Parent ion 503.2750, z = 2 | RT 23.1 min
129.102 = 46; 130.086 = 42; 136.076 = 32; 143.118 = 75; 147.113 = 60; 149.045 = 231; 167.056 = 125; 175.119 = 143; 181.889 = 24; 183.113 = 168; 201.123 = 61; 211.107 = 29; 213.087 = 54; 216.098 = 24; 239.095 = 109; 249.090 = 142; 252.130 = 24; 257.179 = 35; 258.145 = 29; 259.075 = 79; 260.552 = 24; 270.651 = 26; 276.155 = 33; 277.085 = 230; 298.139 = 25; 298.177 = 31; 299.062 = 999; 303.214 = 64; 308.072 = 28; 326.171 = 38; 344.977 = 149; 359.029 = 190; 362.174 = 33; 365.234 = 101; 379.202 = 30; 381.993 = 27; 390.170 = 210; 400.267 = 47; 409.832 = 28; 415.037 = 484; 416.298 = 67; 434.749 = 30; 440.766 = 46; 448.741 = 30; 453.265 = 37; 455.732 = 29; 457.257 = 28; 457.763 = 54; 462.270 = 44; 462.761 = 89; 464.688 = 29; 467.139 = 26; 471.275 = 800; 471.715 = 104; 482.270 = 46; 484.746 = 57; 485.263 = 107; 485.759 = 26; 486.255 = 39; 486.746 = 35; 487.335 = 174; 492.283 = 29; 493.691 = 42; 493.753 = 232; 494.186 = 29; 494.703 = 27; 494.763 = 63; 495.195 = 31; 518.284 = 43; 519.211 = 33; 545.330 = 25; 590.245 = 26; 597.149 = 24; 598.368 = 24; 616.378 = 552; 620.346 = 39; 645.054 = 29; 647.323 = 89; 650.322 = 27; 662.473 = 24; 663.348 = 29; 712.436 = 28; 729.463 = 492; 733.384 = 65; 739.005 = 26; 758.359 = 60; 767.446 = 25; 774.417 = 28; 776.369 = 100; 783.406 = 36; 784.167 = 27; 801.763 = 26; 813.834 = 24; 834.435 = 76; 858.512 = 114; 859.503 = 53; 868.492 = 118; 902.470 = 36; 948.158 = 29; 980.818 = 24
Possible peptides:
1) M[Oxidation]EIEAIKR (very strong, 99%)
Mods: oxidation on M1
Precursor mass error: +3.0 ppm
Bonds covered: 7 of 7
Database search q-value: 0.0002
Protein: Phosphoenolpyruvate synthase (ppsA, A0A916KM13)
Protein positions: 587-594
Species: Dehalococcoides mccartyi
Neutral mass: 1004.535 Da
Peak assignments: prec-CH4SO 2+ at 471.275, y5 at 616.378, y6 at 729.463, b2 at 277.085, b3 at 390.170, y4 at 487.335, y1 at 175.119, a2 at 249.090, y7 at 858.512, y6 2+ at 365.234, b2-H2O at 259.075, y3 at 416.298, y2 at 303.214, prec-NH3 2+ at 494.763, b2-CH4SO at 213.087, b3-CH4SO at 326.171, b4 at 519.211, a3 at 362.174, y6-NH3 at 712.436, b5 at 590.245, y5-H2O at 598.368

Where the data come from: Organism: Dehalococcoides mccartyi CBDB1. The study examines how the proteome and the lysine acetylome of the organohalide-respiring bacterium Dehalococcoides mccartyi strain CBDB1 change across growth phases when it grows on 1,2,3-trichlorobenzene. Triplicate cultures were harvested in exponential and stationary phase. A second experiment also covered the inoculum and a control culture without electron acceptor, alongside transcript quantification of reductive dehalogenase genes. The sample: strain: CBDB1; material: cells; medium: carbonate-buffered synthetic medium with acetate, hydrogen and 1,2,3-trichlorobenzene. For digestion, trypsin was used.